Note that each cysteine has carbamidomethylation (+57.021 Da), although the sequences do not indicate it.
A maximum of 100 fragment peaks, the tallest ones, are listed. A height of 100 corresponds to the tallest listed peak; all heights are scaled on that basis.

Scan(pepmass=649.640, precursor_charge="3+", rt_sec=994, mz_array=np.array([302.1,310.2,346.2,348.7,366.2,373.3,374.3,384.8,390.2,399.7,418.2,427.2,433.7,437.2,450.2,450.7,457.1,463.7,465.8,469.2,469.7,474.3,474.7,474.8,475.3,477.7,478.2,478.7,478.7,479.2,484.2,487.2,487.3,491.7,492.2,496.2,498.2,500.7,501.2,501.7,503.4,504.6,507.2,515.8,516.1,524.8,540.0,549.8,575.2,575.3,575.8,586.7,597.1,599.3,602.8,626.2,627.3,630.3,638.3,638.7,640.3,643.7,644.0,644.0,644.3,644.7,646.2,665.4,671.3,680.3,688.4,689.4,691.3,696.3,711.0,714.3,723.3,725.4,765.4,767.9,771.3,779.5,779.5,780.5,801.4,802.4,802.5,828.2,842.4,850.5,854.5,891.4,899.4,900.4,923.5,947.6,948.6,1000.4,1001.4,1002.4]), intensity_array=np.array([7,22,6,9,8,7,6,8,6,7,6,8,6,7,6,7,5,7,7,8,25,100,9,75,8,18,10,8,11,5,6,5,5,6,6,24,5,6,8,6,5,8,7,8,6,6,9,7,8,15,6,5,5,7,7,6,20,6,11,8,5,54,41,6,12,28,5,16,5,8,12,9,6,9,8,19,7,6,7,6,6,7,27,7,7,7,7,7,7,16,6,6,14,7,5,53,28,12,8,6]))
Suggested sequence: N[+0.9840]GHWMSQGTPANYELIK, 95%
Modifications: deamidation on N1 | Chemical formula: C86H127N23O27S | Protein match: Ribonuclease T2-like (RNY1, Q02933) | Position in protein: 325-341 | Organism: Saccharomyces cerevisiae | Neutral mass: 1945.898 Da | Order taken from the database: N1-H3, Y13-E14, L15-K17
Fragment annotation:
b3 310.2
y3 373.3
y8++ 474.3
b4-H2O 478.2
b4 496.2
y9++ 524.8
b5 627.3
parent-H2O+++ 643.7
y5 665.4
b6-H2O 696.3
b6 714.3
y6 779.5
y6 isotope 780.5
b7 842.4
y7 850.5
b8 899.4
b8 isotope 900.4
y8 947.6
y8 isotope 948.6
b9 1000.4
b9 isotope 1001.4

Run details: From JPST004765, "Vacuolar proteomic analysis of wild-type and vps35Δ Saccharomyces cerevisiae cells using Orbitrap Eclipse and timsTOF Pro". Organism: Saccharomyces cerevisiae. Label-free proteomics of vacuoles isolated from wild-type and vps35Δ (retromer-deficient) Saccharomyces cerevisiae BY4741 cells harvested at stationary phase. The aim is to identify retromer cargoes that accumulate on vacuoles when retromer fails and that promote vacuolar membrane curvature linked to lipid droplet degradation. Recorded for this sample: strain: BY4741; material: isolated vacuoles; genotype: vps35 deletion; time: stationary phase. Proteolysis: trypsin. MS2 resolution: low (0.5 m/z tolerance).